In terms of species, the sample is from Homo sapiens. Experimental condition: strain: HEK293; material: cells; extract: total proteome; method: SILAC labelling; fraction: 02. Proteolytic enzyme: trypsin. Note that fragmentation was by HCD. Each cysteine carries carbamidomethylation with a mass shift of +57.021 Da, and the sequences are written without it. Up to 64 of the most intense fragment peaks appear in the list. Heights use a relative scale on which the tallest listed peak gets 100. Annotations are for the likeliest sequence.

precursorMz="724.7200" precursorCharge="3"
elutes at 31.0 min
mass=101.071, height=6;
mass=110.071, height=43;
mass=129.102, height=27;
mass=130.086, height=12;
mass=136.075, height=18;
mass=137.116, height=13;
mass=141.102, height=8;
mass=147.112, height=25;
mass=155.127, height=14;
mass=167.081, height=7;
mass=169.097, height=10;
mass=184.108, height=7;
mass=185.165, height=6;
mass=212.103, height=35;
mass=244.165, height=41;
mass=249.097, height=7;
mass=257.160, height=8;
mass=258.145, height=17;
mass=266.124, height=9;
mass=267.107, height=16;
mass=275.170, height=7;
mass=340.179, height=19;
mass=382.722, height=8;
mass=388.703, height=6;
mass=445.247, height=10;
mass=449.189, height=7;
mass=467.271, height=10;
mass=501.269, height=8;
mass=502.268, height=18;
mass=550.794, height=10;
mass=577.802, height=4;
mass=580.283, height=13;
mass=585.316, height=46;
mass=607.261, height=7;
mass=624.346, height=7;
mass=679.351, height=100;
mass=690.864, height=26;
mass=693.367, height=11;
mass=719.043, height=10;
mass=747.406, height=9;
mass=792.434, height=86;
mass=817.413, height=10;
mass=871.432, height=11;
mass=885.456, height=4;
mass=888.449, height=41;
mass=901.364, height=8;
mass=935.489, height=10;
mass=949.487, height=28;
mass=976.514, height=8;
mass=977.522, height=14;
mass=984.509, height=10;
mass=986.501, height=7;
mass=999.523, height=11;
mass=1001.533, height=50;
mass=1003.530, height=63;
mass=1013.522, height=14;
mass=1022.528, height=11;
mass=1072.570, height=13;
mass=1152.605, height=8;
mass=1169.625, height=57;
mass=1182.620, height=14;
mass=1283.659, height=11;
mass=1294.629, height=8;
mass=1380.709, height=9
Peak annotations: 101.071 (imm Q), 129.102 (y1-H2O), 130.086 (y1-NH3), 141.102 (int PA-CO), 147.112 (y1), 169.097 (int PA), 184.108 (int NP-CO), 212.103 (int NP), 257.160 (y2-H2O), 258.145 (y2-NH3), 275.170 (y2), 340.179 (b6 2+), 445.247 (b8 2+), 467.271 (b4), 501.269 (y8 2+), 502.268 (b9 2+), 550.794 (b10 2+), 577.802 (b11-NH3 2+), 580.283 (int PRNPD), 585.316 (y10 2+), 679.351 (b6), 690.864 (y12 2+), 693.367 (int PRNPDI), 719.043 (parent-NH3 3+), 747.406 (y13 2+), 792.434 (b7), 817.413 (y6), 871.432 (y7-NH3), 888.449 (y7), 949.487 (b17 2+), 984.509 (y8-NH3), 986.501 (b9-NH3), 1001.533 (y8), 1003.530 (b9), 1013.522 (b18 2+), 1072.570 (y9), 1152.605 (y10-NH3), 1169.625 (y10), 1283.659 (y11), 1380.709 (y12)
Leading candidate: VPRNPDIPNPALAQREEQK (0.99)
PTMs: none
Calculated mass: 2171.1447 Da
Precursor mass error: -3.0 ppm
Explained intensity: 74%
Backbone bonds with an ion: 11 of 18
Protein: SWI/SNF-related matrix-associated actin-dependent regulator of chromatin subfamily A member 1 (SMARCA1, P28370)
Measured neutral mass: 2171.138 Da